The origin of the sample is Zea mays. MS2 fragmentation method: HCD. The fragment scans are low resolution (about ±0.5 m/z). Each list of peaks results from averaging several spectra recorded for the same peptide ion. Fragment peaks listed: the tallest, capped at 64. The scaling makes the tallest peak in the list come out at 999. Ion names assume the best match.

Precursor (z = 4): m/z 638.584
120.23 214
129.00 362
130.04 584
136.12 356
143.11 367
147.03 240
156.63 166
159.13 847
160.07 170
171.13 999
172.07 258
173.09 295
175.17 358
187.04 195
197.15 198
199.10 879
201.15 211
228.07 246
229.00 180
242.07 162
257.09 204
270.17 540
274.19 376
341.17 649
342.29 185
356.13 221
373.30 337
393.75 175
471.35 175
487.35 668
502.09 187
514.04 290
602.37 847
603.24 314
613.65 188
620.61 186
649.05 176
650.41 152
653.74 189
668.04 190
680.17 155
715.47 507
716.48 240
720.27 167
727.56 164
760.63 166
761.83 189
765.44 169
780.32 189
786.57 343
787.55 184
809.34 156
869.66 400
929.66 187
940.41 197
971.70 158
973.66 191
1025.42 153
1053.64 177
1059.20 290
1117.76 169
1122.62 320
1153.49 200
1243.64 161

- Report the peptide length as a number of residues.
  24 residues in total.

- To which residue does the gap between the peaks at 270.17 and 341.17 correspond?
  Subtraction gives 71.00, which matches the residue mass of alanine (A) (71.04).

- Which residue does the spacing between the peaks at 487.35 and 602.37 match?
  Here the gap is 115.02, a match for aspartate (D) with its residue mass of 115.03.

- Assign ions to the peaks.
  159.13 is immonium W | 171.13 is a2+ | 175.17 is y1+ | 199.10 is b2+ | 270.17 is b3+ | 274.19 is y2+ | 341.17 is b4+ | 373.30 is y3+ | 393.75 is y7++ | 487.35 is y4+ | 602.37 is y5+ | 603.24 is y5+ isotope | 715.47 is y6+ | 716.48 is y6+ isotope | 786.57 is y7+ | 787.55 is y7+ isotope | 1243.64 is y11+

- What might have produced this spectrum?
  {"VVAAVDASEESLHALSWALDNVVR": "99%"}

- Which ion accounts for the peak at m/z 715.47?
  The peak at m/z 715.47 is the ion y6+, which here means the last 6 residues (LDNVVR), charge 1+.

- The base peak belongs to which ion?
  m/z: 171.13 | Ion: a2+ | Description: the first 2 residues (VV), charge 1+, minus CO